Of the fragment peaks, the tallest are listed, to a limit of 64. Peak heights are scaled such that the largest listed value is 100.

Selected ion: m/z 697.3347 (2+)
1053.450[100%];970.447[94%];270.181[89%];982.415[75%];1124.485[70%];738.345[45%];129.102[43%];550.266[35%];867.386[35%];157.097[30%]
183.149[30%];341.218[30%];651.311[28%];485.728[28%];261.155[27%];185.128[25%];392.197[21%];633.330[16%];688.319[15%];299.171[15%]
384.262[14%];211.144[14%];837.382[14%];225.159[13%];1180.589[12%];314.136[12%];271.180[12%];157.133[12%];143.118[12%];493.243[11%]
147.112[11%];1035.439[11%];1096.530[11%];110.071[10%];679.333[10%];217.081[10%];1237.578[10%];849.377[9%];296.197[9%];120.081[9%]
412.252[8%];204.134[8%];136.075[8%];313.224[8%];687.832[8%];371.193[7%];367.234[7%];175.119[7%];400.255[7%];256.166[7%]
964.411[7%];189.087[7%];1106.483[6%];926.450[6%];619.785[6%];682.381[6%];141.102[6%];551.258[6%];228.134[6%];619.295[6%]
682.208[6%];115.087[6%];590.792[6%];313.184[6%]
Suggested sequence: GVLAADESTGTM(cam)GK (moderate)
Measured neutral mass: 1392.655 Da
Fragment assignments: 147.112 [y1], 204.134 [y2], 392.197 [y3], 493.243 [y4], 550.266 [y5], 651.311 [y6], 738.345 [y7], 867.386 [y8], 982.415 [y9], 1053.450 [y10], 1124.485 [y11], 1237.578 [y12], 619.295 [y12 2+], 157.097 [b2], 270.181 [b3], 341.218 [b4], 412.252 [b5], 849.377 [y8-H2O], 964.411 [y9-H2O], 1035.439 [y10-H2O], 1106.483 [y11-H2O], 129.102 [a2], 313.224 [a4], 384.262 [a5], 157.133 [int. LA-CO], 185.128 [int. LA], 189.087 [int. ST], 217.081 [int. ES], 256.166 [int. LAA], 371.193 [int. LAAD]

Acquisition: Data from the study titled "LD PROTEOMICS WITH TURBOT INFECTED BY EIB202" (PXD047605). The specimen is from Scophthalmus maximus. Experimental condition: material: liver lipid droplets; time: 48 hours post-injection; treatment: PBS injection (control). Protease for the digest: trypsin. Tandem mass spectra were obtained on Q Exactive HF by means of HCD fragmentation.